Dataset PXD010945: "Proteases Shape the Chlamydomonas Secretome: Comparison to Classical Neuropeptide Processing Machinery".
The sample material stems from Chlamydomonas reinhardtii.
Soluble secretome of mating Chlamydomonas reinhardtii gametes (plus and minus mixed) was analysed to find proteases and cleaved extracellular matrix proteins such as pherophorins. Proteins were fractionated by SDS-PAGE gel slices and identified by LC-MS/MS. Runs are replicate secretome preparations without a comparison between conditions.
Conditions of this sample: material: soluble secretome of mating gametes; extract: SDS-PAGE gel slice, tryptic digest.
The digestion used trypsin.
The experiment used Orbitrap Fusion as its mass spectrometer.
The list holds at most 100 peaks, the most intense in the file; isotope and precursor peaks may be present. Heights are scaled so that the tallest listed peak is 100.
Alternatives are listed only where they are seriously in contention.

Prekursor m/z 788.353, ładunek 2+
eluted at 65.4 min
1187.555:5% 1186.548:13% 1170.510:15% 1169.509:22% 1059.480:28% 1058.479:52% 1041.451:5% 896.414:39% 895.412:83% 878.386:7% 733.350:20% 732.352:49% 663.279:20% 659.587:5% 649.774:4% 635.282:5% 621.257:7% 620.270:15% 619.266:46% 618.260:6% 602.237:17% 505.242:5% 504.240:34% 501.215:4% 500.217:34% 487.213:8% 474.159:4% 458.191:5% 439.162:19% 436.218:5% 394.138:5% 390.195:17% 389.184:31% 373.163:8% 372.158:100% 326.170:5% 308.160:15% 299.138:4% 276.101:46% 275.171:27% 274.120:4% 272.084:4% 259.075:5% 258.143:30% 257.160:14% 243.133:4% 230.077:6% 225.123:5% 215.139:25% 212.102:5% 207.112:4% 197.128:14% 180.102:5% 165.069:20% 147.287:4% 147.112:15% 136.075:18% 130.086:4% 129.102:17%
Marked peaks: 147.11 -> y1+; 275.17 -> y2+; 390.20 -> y3+; 504.24 -> y4+; 619.27 -> y5+; 732.35 -> y6+; 895.41 -> y7+; 1058.48 -> y8+; 1186.55 -> y9+; 243.13 -> b2+; 129.10 -> y1-H2O+; 130.09 -> y1-NH3+; 257.16 -> y2-H2O+; 258.14 -> y2-NH3+; 487.21 -> y4-NH3+; 602.24 -> y5-NH3+; 878.39 -> y7-NH3+; 1041.45 -> y8-NH3+; 1169.51 -> y9-NH3+; 225.12 -> b2-H2O+; 326.17 -> b3-CH4SO+; 372.16 -> b3-H2O+; 500.22 -> b4-H2O+; 663.28 -> b5-H2O+; 215.14 -> a2+; 230.08 -> internal DN; 276.10 -> internal M[Oxidation]Q; 389.18 -> internal LM[Oxidation]Q; 439.16 -> internal M[Oxidation]QY; 136.08 -> immonium Y; 373.16 -> b3-H2O+ iso1; 505.24 -> y4+ iso1; 620.27 -> y5+ iso1; 733.35 -> y6+ iso1; 896.41 -> y7+ iso1; 1059.48 -> y8+ iso1; 1170.51 -> y9-NH3+ iso1; 1187.56 -> y9+ iso1
Sequences that fit:
1. ELM[Oxidation]QYYLDNDQK | 0.99
Chemical formula: C68H102N16O25S | Theoretical neutral mass: 1574.6923 Da | Share of listed intensity explained: 87% | Cleavages seen: 10 of 11 | Organism: Chlamydomonas reinhardtii | Measured neutral mass: 1574.691 Da